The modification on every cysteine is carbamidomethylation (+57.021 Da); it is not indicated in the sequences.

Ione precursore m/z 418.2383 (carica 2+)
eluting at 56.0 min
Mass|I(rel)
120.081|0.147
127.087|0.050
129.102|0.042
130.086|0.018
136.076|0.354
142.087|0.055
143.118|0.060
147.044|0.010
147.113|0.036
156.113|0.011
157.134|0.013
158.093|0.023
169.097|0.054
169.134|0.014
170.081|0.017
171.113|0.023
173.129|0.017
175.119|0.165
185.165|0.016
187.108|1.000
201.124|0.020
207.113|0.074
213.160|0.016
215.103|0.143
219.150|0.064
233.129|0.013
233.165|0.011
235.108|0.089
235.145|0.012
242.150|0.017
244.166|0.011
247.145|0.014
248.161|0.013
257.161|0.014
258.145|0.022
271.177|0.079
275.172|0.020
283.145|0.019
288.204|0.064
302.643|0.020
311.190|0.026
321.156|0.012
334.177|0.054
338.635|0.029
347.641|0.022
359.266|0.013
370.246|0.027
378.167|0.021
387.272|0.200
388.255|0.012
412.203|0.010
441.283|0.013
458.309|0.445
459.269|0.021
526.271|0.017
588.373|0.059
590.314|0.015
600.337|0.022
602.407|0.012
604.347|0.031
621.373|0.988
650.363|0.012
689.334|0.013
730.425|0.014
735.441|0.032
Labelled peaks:
175.119: y1 +R
288.204: y2 +L
387.272: y3 +V
458.309: y4 +A
621.373: y5 +Y
311.190: y5++
215.103: b2 +DV
378.167: b3 +Y
158.093: y1-NH3
271.177: y2-NH3
370.246: y3-NH3
441.283: y4-NH3
604.347: y5-NH3
187.108: a2
143.118: internal-AV-CO
171.113: internal-AV
185.165: internal-VL-CO
207.113: internal-YA-CO
213.160: internal-VL
235.108: internal-YA
334.177: internal-VYA
136.076: imm. Y
Suggested sequence: DVYAVLR
Confidence: confident
Formula: C38H62N10O11
Monoisotopic mass: 834.4600 Da
Precursor mass error: +2.5 ppm
Bond coverage: 5 of 6
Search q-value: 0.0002
Measured neutral mass: 834.462 Da
Order not fixed by the main ion series: D1-V2

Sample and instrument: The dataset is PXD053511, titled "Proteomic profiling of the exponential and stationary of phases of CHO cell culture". The sample was taken from Cricetulus griseus. Sample conditions: strain: CHO-K1GS (non-antibody producing); material: cell pellet; medium: CD FortiCHO with 4 mM L-glutamine; treatment: cycloheximide before harvest; dose: 100 µg/ml for 5 min; time: 96 h (exponential phase). The enzyme used for digestion was trypsin. Mass spectrometer: Orbitrap Eclipse. Fragmentation method: HCD.